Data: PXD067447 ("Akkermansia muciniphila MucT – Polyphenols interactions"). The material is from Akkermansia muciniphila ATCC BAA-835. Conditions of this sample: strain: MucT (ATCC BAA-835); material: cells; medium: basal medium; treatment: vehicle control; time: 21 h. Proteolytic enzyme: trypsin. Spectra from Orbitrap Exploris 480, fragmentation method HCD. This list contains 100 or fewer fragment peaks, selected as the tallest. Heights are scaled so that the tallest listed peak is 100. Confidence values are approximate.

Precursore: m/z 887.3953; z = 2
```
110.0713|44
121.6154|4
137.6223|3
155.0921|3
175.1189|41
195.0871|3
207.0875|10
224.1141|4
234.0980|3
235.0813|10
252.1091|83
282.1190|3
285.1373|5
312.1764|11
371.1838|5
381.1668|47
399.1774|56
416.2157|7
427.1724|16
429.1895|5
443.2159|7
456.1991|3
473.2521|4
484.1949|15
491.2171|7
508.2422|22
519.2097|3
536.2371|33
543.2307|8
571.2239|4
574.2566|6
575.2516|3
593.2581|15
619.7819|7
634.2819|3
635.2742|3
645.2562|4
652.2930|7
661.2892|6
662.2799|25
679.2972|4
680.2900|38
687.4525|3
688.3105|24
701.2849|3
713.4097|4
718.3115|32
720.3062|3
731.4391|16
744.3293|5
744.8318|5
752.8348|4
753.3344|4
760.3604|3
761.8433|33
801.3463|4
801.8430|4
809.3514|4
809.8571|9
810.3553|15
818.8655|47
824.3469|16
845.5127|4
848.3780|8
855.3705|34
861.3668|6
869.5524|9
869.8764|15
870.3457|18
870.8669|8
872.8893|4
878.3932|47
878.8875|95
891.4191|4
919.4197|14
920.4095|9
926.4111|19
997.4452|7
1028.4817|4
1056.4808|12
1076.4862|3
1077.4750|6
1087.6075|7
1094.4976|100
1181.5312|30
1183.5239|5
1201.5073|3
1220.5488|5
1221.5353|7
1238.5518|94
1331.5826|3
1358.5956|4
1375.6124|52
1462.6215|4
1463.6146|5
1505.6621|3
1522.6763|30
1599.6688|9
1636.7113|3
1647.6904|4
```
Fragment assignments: 175.1189: y1; 312.1764: y2; 443.2159: y3; 574.2566: y4; 661.2892: y5; 718.3115: y6; 855.3705: y7; 926.4111: y8; 997.4452: y9; 1094.4976: y10; 1181.5312: y11; 1238.5518: y12; 619.7819: y12++; 1375.6124: y13; 688.3105: y13++; 1522.6763: y14; 761.8433: y14++; 1636.7113: y15; 818.8655: y15++; 252.1091: b2; 399.1774: b3; 536.2371: b4; 593.2581: b5; 680.2900: b6; 848.3780: b8; 919.4197: b9; 1056.4808: b10; 1462.6215: b14; 1599.6688: b15; 701.2849: y6-NH3; 1076.4862: y10-H2O; 1077.4750: y10-NH3; 1220.5488: y12-H2O; 1221.5353: y12-NH3; 1358.5956: y13-NH3; 679.2972: y13-H2O++; 1505.6621: y14-NH3; 752.8348: y14-H2O++; 753.3344: y14-NH3++; 809.8571: y15-H2O++; 810.3553: y15-NH3++; 234.0980: b2-H2O; 235.0813: b2-NH3; 381.1668: b3-H2O; 519.2097: b4-NH3; 575.2516: b5-H2O; 662.2799: b6-H2O; 224.1141: a2; 371.1838: a3; 508.2422: a4; 652.2930: a6; 891.4191: a9; 1028.4817: a10; 878.3932: prec-H2O++; 878.8875: prec-NH3++; 195.0871: internal HG; 282.1190: internal HGS; 285.1373: internal FH; 429.1895: internal FHGS; 456.1991: internal NFHG; 110.0713: H immonium; 1463.6146: b14 isotope
Leading candidate: HNFHGSPAAHGSMMHR
P(correct): 99%
Theoretical neutral mass: 1772.7736 Da; Mass error: +1.4 ppm; Source protein: Large ribosomal subunit protein uL3 (rplC, B2UMU0); Residues: 128-143; Organism: Akkermansia muciniphila